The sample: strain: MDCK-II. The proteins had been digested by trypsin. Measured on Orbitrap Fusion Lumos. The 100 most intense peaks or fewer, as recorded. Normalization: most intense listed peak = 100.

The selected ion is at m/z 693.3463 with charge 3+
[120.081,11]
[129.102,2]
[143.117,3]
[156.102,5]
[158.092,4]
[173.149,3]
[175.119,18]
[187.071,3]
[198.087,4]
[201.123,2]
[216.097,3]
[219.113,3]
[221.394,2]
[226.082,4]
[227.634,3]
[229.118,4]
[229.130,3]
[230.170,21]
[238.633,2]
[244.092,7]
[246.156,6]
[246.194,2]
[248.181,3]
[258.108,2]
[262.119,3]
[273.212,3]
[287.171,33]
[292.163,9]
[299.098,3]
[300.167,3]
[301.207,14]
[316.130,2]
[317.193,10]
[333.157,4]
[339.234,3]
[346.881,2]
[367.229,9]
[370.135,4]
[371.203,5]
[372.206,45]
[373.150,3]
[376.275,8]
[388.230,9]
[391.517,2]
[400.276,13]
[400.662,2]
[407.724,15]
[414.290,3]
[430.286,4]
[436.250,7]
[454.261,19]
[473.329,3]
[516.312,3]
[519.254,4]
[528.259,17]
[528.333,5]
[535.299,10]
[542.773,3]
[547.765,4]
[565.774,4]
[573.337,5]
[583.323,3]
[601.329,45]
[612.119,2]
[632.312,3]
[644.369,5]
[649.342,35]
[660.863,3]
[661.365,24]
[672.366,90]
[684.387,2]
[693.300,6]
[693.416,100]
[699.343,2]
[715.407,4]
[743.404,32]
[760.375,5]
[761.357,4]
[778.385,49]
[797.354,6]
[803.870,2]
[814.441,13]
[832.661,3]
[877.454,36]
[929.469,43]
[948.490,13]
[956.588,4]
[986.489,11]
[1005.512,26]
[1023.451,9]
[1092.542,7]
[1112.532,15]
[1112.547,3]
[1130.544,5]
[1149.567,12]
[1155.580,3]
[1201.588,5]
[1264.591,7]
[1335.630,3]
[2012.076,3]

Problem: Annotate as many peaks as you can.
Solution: 175.119 [y(1)], 246.156 [y(2)], 317.193 [y(3)], 388.230 [y(4)], 535.299 [y(5)], 649.342 [y(6)], 778.385 [y(7)], 877.454 [y(8)], 948.490 [y(9)], 1005.512 [y(10)], 1092.542 [y(11)], 1149.567 [y(12)], 1264.591 [y(13)], 1335.630 [y(14)], 367.229 [b(1)], 454.261 [b(2)], 227.634 [b(2)++], 601.329 [b(3)], 672.366 [b(4)], 743.404 [b(5)], 372.206 [b(5)++], 814.441 [b(6)], 407.724 [b(6)++], 929.469 [b(7)], 986.489 [b(8)], 1130.544 [b(10)], 565.774 [b(10)++], 1201.588 [b(11)], 158.092 [y(1)-NH3], 229.130 [y(2)-NH3], 300.167 [y(3)-NH3], 371.203 [y(4)-NH3], 632.312 [y(6)-NH3], 760.375 [y(7)-H2O], 761.357 [y(7)-NH3], 436.250 [b(2)-H2O], 583.323 [b(3)-H2O], 292.163 [b(3)-H2O++], 528.259 [b(9)-H2O++], 1112.532 [b(10)-H2O], 339.234 [a(1)], 573.337 [a(3)], 644.369 [a(4)], 715.407 [a(5)], 187.071 [int AD], 198.087 [int SGA-H2O], 201.123 [int VE-CO], 216.097 [int SGA], 219.113 [int FA], 226.082 [int EN-H2O], 229.118 [int VE], 244.092 [int EN], 258.108 [int AAD], 262.119 [int NF], 333.157 [int NFA], 120.081 [immonium F], 230.170 [tag ion]

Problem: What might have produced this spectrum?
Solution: [+229.1629]-HSFAAADGSGAVENFAAAR
Probability correct: 0.99

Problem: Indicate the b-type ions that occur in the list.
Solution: b1, b2, b3, b4, b5, b6, b7, b8, b10 and b11.

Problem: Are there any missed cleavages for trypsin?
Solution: No, none.

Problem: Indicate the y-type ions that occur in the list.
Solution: y1, y2, y3, y4, y5, y6, y7, y8, y9, y10, y11, y12, y13 and y14.